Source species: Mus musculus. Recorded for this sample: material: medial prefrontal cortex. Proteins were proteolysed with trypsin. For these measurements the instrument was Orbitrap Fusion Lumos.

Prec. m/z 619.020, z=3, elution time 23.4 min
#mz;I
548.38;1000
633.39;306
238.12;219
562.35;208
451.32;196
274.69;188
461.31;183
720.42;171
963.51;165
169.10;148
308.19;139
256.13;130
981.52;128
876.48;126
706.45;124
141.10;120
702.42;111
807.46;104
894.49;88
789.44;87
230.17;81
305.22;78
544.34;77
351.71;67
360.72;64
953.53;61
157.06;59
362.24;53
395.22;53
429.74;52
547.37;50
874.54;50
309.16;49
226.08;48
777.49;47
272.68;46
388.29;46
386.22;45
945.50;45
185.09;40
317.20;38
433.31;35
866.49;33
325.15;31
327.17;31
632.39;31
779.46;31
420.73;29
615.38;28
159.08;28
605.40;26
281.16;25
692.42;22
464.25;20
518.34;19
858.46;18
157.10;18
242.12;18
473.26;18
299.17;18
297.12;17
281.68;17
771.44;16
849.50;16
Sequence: [TMTpro]-GVTASSSSPASAPK[TMTpro] (near certain)
Modified residues: a TMTpro tag on the N-terminus and a TMTpro tag on K14
Calculated monoisotopic mass: 1854.0344 Da
Matched intensity: 79%
Backbone bonds with an ion: 12 of 13
Protein's organism: Mus musculus
Residues the ladder does not order: S11-A12
Annotation:
internal-PA-CO: 141.10
internal-SP-CO: 157.10
internal-AS: 159.08
internal-PA: 169.10
internal-SP: 185.09
internal-SPA-H2O: 238.12
internal-SPA: 256.13
y2++: 274.69
cleaved tag: 305.22
internal-PASA: 327.17
b1: 362.24
a2: 433.31
y1: 451.32
b2: 461.31
b3-H2O: 544.34
y2: 548.38
b3: 562.35
a4: 605.40
b4-H2O: 615.38
b4: 633.39
a5: 692.42
b5-H2O: 702.42
y4: 706.45
b5: 720.42
y5: 777.49
a6: 779.46
b6-H2O: 789.44
b6: 807.46
a7: 866.49
y6: 874.54
b7-H2O: 876.48
b7: 894.49
a8: 953.53
b8-H2O: 963.51
b8: 981.52